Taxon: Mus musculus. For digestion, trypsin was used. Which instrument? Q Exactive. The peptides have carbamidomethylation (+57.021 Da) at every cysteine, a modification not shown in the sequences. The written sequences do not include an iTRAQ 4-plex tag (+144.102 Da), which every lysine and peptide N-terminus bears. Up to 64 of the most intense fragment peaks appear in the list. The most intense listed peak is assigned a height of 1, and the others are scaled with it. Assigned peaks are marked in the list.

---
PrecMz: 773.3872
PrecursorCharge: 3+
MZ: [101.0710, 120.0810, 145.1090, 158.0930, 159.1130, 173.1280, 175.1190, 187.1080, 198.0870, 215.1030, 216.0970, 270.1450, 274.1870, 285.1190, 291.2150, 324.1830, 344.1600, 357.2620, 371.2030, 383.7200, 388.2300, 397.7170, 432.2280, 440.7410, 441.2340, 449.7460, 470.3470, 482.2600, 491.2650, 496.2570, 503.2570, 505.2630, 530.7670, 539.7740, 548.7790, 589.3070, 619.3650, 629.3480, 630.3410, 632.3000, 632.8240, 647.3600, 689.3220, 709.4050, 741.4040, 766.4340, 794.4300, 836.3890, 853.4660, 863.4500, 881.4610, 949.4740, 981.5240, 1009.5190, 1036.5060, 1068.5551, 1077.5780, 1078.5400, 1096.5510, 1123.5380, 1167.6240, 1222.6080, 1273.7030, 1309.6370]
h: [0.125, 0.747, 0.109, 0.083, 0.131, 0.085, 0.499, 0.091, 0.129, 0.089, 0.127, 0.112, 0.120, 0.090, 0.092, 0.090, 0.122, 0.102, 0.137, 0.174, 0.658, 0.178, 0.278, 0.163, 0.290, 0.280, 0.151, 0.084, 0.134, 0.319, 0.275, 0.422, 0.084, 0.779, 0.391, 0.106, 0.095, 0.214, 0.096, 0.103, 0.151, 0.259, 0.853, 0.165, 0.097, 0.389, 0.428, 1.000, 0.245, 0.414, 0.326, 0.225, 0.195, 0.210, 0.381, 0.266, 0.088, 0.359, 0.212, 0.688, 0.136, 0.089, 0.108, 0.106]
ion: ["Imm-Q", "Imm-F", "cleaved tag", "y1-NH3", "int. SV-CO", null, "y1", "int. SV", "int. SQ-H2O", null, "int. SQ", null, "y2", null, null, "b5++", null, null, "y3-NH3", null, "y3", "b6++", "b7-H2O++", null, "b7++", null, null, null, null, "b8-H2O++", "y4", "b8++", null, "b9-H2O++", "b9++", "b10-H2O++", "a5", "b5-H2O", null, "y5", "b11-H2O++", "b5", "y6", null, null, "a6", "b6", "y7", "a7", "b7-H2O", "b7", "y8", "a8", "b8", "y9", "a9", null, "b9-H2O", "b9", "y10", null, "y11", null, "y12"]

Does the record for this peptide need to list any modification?
The answer is no.

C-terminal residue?
Residue: arginine (R).

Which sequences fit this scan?
RATSSFSQSVSSLFGEDNVR
Estimated probability: 99%

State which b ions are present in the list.
b5, b6, b7, b8 and b9.

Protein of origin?
BRI3-binding protein (Bri3bp, Q8BXV2), residues 54 to 73.